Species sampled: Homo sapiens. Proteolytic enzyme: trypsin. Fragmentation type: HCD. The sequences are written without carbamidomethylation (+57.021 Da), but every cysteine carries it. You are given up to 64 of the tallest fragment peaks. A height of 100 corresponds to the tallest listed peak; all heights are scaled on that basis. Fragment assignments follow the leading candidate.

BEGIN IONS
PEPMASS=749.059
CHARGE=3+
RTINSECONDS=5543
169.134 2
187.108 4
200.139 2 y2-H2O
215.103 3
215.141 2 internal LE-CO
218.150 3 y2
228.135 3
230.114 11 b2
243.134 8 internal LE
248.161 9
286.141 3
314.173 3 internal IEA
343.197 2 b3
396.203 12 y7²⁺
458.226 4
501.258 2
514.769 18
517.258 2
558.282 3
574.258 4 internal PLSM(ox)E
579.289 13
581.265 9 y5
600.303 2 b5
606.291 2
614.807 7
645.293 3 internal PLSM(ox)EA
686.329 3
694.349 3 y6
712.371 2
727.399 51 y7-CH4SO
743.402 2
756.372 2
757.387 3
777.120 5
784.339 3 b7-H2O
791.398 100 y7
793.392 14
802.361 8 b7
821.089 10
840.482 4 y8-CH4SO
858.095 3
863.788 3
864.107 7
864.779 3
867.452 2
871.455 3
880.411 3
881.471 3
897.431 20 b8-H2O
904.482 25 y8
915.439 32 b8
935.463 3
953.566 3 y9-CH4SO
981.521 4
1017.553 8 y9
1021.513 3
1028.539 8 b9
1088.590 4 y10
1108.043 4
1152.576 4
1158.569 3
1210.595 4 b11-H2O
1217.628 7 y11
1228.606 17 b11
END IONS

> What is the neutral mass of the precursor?
The calculation (m/z − 1.00728) × 3 returns 2244.155 Da.

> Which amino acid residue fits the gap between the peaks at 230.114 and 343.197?
The observed gap, 113.083, agrees with the residue mass of leucine or isoleucine (L/I), 113.084.

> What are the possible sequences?
TQLEQDSIIEALLPLSM(ox)EAK [99%]